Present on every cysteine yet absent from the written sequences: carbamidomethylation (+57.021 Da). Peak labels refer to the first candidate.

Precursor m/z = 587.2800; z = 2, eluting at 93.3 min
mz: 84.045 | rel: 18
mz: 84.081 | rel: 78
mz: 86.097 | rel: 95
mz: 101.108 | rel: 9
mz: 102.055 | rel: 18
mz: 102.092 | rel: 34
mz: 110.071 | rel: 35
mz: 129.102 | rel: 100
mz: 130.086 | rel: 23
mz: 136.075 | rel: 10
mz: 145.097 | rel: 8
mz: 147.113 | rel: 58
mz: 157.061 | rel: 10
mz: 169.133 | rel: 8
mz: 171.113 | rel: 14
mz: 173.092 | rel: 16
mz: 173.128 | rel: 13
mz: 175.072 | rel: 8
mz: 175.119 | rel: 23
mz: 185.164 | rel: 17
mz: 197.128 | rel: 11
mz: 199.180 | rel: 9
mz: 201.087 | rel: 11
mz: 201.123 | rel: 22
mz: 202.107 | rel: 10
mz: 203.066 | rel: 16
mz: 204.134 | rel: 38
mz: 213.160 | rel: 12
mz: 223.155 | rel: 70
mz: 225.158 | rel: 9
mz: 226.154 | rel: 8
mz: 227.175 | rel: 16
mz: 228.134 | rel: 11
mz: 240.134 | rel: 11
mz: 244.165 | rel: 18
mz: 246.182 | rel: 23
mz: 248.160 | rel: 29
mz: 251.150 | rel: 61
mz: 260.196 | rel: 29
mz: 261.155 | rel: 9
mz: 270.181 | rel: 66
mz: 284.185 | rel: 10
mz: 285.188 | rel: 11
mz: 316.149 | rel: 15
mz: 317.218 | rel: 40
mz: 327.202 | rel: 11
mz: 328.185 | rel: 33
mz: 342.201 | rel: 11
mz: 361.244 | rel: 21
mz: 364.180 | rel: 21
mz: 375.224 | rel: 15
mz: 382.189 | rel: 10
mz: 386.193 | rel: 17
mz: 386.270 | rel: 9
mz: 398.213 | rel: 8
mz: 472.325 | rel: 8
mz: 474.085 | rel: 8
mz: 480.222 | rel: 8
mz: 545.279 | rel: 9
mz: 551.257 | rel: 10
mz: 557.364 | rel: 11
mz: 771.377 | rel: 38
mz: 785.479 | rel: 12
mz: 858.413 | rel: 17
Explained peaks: imm E-18 84.05; imm K-17 84.08; imm L/I 86.10; imm K 101.11; imm E 102.06; imm H 110.07; y1-18 129.10; y1-17 130.09; y1 147.11; a2 175.07; b2 203.07; y2 261.16; b3 316.15; y6^2+ 386.19; y3 398.21; y4 545.28; y6 771.38; y7 858.41
Proposed peptide: SDLSPEFHNK
P(correct): 0.99
Other candidates: none close
Modifications: none
Theoretical neutral mass: 1172.5462 Da
Intensity explained: 40%
Bond coverage: 7 of 9
Observed mass: 1172.545 Da

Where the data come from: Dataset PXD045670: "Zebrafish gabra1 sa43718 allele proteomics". The sample was taken from Danio rerio. Proteins were digested with trypsin. These spectra were measured on Q Exactive.